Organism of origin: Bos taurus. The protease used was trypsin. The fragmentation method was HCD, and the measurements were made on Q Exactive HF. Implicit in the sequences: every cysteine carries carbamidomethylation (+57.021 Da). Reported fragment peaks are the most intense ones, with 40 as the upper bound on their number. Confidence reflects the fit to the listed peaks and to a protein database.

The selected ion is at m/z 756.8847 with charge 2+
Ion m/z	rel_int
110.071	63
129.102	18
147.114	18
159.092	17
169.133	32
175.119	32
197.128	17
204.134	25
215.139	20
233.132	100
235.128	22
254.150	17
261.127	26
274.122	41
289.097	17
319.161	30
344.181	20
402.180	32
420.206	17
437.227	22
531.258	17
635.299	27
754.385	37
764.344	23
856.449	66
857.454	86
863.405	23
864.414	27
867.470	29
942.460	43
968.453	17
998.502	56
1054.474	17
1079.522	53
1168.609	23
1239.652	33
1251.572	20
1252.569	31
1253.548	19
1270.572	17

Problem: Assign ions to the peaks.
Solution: imm H 110.071 | y1-H2O 129.102 | y1 147.114 | b2 274.122 | int CAG 289.097 | b4 402.180 | b12 2+ 635.299 | y7 754.385 | y8 867.470 | y9 998.502 | y11 1168.609 | y12 1239.652 | b12-NH3 1252.569

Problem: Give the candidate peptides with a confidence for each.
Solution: LCAGIMITASHNPK (99%)

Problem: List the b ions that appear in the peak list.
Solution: b2, b4 and b12.